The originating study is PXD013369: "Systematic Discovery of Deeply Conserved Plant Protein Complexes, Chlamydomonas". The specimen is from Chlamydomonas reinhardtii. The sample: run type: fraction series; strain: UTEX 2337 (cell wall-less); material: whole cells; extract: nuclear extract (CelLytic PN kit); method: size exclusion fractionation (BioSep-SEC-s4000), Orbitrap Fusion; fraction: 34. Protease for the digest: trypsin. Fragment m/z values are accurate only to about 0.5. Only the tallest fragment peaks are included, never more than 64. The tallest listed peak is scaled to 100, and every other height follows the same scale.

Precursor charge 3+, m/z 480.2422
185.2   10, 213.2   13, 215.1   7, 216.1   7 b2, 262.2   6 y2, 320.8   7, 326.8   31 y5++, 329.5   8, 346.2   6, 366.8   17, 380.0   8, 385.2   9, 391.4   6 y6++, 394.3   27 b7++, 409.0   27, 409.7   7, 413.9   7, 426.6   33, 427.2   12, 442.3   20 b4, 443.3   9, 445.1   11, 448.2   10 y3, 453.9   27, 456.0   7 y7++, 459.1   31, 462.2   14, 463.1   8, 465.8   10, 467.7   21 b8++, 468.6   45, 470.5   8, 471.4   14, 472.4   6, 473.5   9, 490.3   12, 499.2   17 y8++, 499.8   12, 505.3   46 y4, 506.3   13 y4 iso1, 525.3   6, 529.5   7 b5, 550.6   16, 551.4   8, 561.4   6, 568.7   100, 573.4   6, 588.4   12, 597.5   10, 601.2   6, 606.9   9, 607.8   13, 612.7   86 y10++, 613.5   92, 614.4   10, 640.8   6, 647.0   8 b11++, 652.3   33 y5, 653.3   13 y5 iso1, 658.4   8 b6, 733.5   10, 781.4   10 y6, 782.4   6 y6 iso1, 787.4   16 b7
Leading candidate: SKILSEEFGWDK [confident, 99%]
Mods: none | Calculated monoisotopic mass: 1437.7140 Da | Share of listed intensity explained: 36% | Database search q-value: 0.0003 | Protein match: Elongation factor Tu, chloroplastic (CHLRE_12g516200v5, A8JHX9) | Protein positions: 619-630 | Species: Chlamydomonas reinhardtii | Stretches of unproven order: S1-K2